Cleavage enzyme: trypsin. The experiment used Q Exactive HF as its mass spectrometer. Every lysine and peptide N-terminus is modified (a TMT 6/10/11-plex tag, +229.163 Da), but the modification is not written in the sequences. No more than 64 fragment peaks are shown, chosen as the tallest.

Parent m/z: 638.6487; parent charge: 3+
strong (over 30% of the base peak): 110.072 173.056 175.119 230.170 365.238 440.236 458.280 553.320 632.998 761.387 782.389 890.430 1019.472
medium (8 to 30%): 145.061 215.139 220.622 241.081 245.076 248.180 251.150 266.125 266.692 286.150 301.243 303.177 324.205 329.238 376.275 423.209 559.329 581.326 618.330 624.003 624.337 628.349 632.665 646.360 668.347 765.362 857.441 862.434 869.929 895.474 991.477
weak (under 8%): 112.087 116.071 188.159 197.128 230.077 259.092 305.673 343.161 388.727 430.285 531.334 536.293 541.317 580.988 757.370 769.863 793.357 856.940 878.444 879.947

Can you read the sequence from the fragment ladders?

Precursor neutral mass is 1912.924 Da (m/z 638.6487, charge state 3+).

y series, read from the C-terminus, starting from water plus a proton (19.018):
y1 175.119: +156.101 = R
y2 303.177: +128.058 = Q
y3 440.236: +137.059 = H
y4 553.320: +113.084 = L/I
y5 668.347: +115.027 = D
y6 782.389: +114.042 = N
y7 895.474: +113.085 = L/I
Step from the final y ion to the whole peptide (MH+): 1018.46 = an open gap

Here is the b series, read from the N-terminus and starting from a proton (1.007):
b1 329.238: +328.231 = V with the terminal +229.16
b2 458.280: +129.042 = E
b3 559.329: +101.049 = T
b4 646.360: +87.031 = S
b5 761.387: +115.027 = D
b6 890.430: +129.043 = E
b7 1019.472: +129.042 = E

Match: VETSDEEINDLHQR, calculated mass 1912.933 Da. These steps cannot tell L from I.

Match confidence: 0.99
Marked peaks: 110.072: imm(H), 112.087: imm(R-17), 175.119: y1, 220.622: y3^2, 230.077: ND internal, 230.170: whole tag, 241.081: EE-18 internal, 245.076: DE internal, 251.150: LH internal, 259.092: EE internal, 266.125: HQ internal, 286.150: y2-17, 301.243: a1, 303.177: y2, 329.238: b1, 343.161: IND internal, 423.209: y3-17, 430.285: a2, 440.236: y3, 458.280: b2, 531.334: a3, 536.293: y4-17, 541.317: b3-18, 553.320: y4, 559.329: b3, 628.349: b4-18, 646.360: b4, 668.347: y5, 761.387: b5, 765.362: y6-17, 782.389: y6, 793.357: y13^2, 862.434: a6, 878.444: y7-17, 890.430: b6, 895.474: y7, 991.477: a7, 1019.472: b7